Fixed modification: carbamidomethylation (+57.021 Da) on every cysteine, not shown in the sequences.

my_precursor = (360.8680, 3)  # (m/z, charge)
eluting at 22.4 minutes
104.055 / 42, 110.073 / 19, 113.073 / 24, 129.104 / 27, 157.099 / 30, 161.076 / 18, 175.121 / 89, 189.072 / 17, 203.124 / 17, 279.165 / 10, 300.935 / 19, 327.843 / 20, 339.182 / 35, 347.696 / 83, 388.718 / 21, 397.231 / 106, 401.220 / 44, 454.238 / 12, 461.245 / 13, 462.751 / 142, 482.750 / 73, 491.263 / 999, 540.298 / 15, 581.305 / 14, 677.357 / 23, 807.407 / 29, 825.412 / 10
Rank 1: VGMVHRPER
Estimated probability: 99%
Modifications: none; Formula: C45H77N17O12S; Theoretical neutral mass: 1079.5658 Da; Error: +15.1 ppm; Explained intensity: 94%; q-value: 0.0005; Observed mass: 1079.582 Da; Residues the ladder does not order: P7-E8
Ions assigned:
104.055 / 42 immonium M, 110.073 / 19 immonium H, 113.073 / 24 n/a, 129.104 / 27 a2, 157.099 / 30 b2, 161.076 / 18 GM-CO internal, 175.121 / 89 y1, 189.072 / 17 GM internal, 203.124 / 17 n/a, 279.165 / 10 y4(2+), 300.935 / 19 n/a, 327.843 / 20 y8(3+), 339.182 / 35 y5-NH3(2+), 347.696 / 83 y5(2+), 388.718 / 21 y6-NH3(2+), 397.231 / 106 y6(2+), 401.220 / 44 y3, 454.238 / 12 y7-NH3(2+), 461.245 / 13 n/a, 462.751 / 142 y7(2+), 482.750 / 73 y8-NH3(2+), 491.263 / 999 y8(2+), 540.298 / 15 y4-NH3, 581.305 / 14 n/a, 677.357 / 23 y5-NH3, 807.407 / 29 n/a, 825.412 / 10 n/a

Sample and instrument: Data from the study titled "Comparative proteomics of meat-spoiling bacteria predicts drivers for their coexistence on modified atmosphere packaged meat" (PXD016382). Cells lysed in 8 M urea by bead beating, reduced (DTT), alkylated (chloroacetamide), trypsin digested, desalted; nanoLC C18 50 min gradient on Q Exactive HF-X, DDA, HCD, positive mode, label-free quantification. Sample conditions: material: bacterial cells; medium: meat simulation medium; time: exponential growth phase. For digestion, trypsin was used. Setup: Q Exactive HF-X, HCD.